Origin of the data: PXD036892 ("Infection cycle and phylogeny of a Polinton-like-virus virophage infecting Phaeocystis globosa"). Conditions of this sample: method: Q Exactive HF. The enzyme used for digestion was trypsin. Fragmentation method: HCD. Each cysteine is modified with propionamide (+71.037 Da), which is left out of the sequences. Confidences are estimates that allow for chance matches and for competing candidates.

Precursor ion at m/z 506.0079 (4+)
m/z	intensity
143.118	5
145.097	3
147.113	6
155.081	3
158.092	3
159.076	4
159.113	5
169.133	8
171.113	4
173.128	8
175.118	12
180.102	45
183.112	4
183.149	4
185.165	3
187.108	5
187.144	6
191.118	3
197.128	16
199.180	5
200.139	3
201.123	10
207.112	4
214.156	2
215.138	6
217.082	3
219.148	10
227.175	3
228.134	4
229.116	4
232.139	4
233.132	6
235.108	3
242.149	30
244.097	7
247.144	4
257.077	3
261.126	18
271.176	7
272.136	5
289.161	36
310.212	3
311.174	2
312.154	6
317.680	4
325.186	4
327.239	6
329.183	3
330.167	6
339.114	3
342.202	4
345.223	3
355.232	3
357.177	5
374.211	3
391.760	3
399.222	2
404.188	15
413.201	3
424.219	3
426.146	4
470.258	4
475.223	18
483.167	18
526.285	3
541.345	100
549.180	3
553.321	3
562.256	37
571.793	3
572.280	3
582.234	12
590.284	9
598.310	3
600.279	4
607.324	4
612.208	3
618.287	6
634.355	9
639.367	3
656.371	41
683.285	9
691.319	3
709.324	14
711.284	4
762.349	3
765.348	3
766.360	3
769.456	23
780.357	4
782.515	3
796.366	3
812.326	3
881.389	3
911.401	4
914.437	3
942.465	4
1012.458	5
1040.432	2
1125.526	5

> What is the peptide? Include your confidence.
FVSHEKDVLSVAFSADNR
Confidence: 99%

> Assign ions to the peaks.
158.092: y(1)-17
175.118: y(1)
219.148: a(2)
247.144: b(2)
272.136: y(2)-17
289.161: y(2)
404.188: y(3)
413.201: b(7)-18(2+)
475.223: y(4)
562.256: y(5)
571.793: b(10)(2+)
572.280: a(5)
600.279: b(5)
691.319: y(6)-18
709.324: y(6)
762.349: y(7)-18
780.357: y(7)
942.465: b(8)

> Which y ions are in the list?
y1, y2, y3, y4, y5, y6 and y7.

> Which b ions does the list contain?
b2, b5, b8 and b10.